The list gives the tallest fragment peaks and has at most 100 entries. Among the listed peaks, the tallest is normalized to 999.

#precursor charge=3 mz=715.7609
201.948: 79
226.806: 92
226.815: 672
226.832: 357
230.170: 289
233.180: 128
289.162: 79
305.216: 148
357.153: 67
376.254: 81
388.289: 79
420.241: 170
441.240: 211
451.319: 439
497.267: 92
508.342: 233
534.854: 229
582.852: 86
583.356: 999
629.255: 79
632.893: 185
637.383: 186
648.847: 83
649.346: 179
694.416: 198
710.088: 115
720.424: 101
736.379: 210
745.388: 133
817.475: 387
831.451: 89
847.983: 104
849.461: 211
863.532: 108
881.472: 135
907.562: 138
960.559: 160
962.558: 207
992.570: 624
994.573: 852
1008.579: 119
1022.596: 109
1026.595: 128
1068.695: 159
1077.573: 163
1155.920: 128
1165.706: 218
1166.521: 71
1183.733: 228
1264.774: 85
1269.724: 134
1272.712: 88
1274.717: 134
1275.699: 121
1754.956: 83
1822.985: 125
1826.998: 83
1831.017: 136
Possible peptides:
1. [TMTpro]-DNTTIIDGAGK[TMTpro]K[TMTpro] - 99%
Mods: a TMTpro tag on the N-terminus, a TMTpro tag on K11 and a TMTpro tag on K12
Theoretical neutral mass: 2144.2623 Da
Bond coverage: 6 of 11
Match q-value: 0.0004
Order not shown by the fragments: N2-T4, G8-K11
Identified fragments:
583.36 → y6-H2O++
451.32 → y1+
534.85 → y5++
1183.73 → y6+
1165.71 → y6-H2O+
849.46 → b5+
736.38 → b4+
420.24 → b1+
1077.57 → b7+
1068.70 → y5+
305.22 → cleaved tag
710.09 → precursor-NH3+++
847.98 → b11++
831.45 → b5-H2O+

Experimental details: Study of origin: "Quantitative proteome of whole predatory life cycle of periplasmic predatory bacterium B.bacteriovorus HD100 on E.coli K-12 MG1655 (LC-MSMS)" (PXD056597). Sample origin: Bdellovibrio bacteriovorus HD100. The enzyme used for digestion was trypsin. Data acquired on Orbitrap Fusion Lumos.